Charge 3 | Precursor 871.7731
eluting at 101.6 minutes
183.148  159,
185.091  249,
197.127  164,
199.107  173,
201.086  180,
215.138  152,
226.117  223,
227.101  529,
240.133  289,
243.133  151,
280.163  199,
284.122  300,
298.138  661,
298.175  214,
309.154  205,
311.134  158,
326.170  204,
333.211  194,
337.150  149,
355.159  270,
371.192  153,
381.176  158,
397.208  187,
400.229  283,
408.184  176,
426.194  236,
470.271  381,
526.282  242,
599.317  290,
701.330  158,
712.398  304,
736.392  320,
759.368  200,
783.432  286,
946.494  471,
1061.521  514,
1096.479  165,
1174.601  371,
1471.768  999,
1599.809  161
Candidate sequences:
1. AGPEAFAGLEAGAPSLLDYALEHSVK: 0.99
Elemental formula: C118H181N29O38
Error: -5.6 ppm
Matched intensity: 80%
Bond coverage: 14 of 25
From protein: DNA primase (dnaG, A0A0K2G8I1)
Taxon: Nitrospira moscoviensis
Precursor neutral mass: 2612.297 Da
Order not fixed by the main ion series: A1-P3, F6-G8, L9-A11, G12-A13, P14-L16, S24-K26
Assignments: 185.091 is internal PS; 199.107 is internal PE-CO; 201.086 is internal EA; 215.138 is internal LE-CO; 226.117 is b3+; 227.101 is internal PE; 243.133 is internal LE; 280.163 is internal PSL-H2O; 284.122 is internal GPE; 298.138 is internal PEA; 298.175 is internal PSL; 333.211 is y3+; 337.150 is b4-H2O+; 355.159 is b4+; 371.192 is internal AGLE; 408.184 is b5-H2O+; 426.194 is b5+; 470.271 is y4+; 526.282 is internal PSLLD; 599.317 is y5+; 701.330 is b8+; 712.398 is y6+; 736.392 is y13++; 783.432 is y7+; 946.494 is y8+; 1061.521 is y9+; 1174.601 is y10+; 1471.768 is y13+; 1599.809 is y15+

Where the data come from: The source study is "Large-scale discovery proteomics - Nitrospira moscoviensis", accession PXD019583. Organism: Nitrospira moscoviensis. Experimental condition: run type: fraction series; strain: M-1; genome: NZ_CP011801.1; material: cells; medium: NOB mineral salts medium with nitrite; setting: membrane bioreactor, steady state; extract: soluble protein fraction, high pH reversed-phase fractionated; fraction: high pH fraction 6. Cleaved with trypsin. Instrument used: Q Exactive.